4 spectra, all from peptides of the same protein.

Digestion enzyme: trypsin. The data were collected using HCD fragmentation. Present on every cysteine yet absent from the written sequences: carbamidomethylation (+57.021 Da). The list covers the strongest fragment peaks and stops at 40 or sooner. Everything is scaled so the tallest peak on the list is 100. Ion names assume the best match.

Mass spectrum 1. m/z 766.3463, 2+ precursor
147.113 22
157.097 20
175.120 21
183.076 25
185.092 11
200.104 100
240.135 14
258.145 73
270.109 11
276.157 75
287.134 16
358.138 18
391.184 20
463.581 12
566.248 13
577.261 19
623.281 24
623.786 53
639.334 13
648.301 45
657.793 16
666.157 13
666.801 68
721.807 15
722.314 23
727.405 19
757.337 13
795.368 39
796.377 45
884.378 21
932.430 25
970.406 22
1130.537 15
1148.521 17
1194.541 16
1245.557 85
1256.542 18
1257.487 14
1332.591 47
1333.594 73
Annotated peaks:
y(1) 147.113
internal SP-CO 157.097
b(2)-NH3 183.076
internal SP 185.092
b(2) 200.104
y(2)-H2O 258.145
b(3)-NH3 270.109
y(2) 276.157
b(3) 287.134
y(3) 391.184
y(9)-NH3²⁺ 566.248
y(4) 577.261
y(10)²⁺ 623.281
y(5) 648.301
y(11)-H2O²⁺ 657.793
y(11)²⁺ 666.801
y(12)-NH3²⁺ 722.314
p-H2O²⁺ 757.337
y(6) 795.368
y(7) 932.430
y(9) 1148.521
y(10) 1245.557
b(11) 1256.542
y(11) 1332.591
y(11) 13C 1333.594
Leading candidate: AQSPSEHFAWDEK
Reliability: confident, 99%

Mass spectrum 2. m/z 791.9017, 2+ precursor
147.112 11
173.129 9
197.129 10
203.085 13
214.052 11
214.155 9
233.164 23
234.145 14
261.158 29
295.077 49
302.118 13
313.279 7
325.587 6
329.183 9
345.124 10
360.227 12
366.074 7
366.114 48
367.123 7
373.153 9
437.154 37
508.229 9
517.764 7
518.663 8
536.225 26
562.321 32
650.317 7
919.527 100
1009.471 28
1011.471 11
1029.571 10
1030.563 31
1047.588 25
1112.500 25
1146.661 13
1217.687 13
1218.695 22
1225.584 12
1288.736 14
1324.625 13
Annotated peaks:
y(1) 147.112
internal FI-CO 233.164
y(2) 234.145
internal FI 261.158
b(2) 295.077
b(3)-CH4SO 302.118
internal ISGA 329.183
b(3) 366.114
b(4)-CH4SO 373.153
b(4) 437.154
a(5) 508.229
b(5) 536.225
y(6) 562.321
y(9) 919.527
y(10)-H2O 1029.571
y(10)-NH3 1030.563
y(10) 1047.588
y(11) 1146.661
y(12) 1217.687
y(13) 1288.736
Leading candidate: M(ox)M(ox)AAVQPFISGAISK
Reliability: confident, 99%

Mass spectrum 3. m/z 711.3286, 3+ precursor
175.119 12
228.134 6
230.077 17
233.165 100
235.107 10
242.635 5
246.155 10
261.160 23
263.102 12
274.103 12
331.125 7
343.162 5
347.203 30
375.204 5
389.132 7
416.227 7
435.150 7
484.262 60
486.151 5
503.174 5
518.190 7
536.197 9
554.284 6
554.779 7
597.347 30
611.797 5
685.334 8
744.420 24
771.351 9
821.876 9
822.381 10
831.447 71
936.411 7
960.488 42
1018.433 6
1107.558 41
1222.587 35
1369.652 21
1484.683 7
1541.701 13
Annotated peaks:
y(1) 175.119
internal LN 228.134
internal ND 230.077
a(2) 233.165
internal SF 235.107
y(4)²⁺ 242.635
y(2) 246.155
b(2) 261.160
internal DF 263.102
internal DTG 274.103
internal NDT 331.125
internal LND 343.162
y(3) 347.203
b(3) 375.204
internal DTGD 389.132
y(7)²⁺ 416.227
internal GDFD 435.150
y(4) 484.262
y(9)²⁺ 554.284
y(5) 597.347
y(10)²⁺ 611.797
y(11)²⁺ 685.334
y(6) 744.420
y(13)²⁺ 771.351
y(14)²⁺ 821.876
y(14)²⁺ 13C 822.381
y(7) 831.447
y(16)²⁺ 936.411
y(8) 960.488
y(9) 1107.558
y(10) 1222.587
y(11) 1369.652
y(12) 1484.683
y(13) 1541.701
Leading candidate: FLNDTGDFDFESFIHTAR
Reliability: confident, 99%

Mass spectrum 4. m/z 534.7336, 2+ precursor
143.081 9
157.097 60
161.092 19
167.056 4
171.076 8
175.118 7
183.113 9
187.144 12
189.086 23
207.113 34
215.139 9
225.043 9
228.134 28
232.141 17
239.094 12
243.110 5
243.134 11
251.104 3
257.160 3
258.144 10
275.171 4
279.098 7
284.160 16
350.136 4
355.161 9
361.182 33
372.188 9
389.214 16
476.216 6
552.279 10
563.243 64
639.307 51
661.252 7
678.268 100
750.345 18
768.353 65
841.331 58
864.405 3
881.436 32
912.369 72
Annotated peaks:
b(2) 157.097
y(1) 175.118
b(3) 228.134
y(2) 232.141
internal YD-CO 251.104
internal YD 279.098
internal AYD 350.136
y(3) 361.182
y(5) 563.243
y(6) 678.268
y(7) 841.331
y(8) 912.369
Leading candidate: GVAYDSDEGR
Reliability: confident, 99%
Probable co-eluting peptide: STIESYNQK/2 at m/z 535.26, with b(2) 189.086, y(2) 275.171, y(3) 389.214, y(4) 552.279, y(5) 639.307, y(6) 768.353, y(7) 881.436

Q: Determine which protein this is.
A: Vitamin B12-dependent ribonucleotide reductase (nrdJ, Q6MNP6, Bdellovibrio bacteriovorus).

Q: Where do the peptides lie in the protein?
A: AQSPSEHFAWDEK (141-153), FLNDTGDFDFESFIHTAR (399-416), GVAYDSDEGR (461-470), MMAAVQPFISGAISK (662-676).

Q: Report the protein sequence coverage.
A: Covered: 56 of 764 residues = 7%.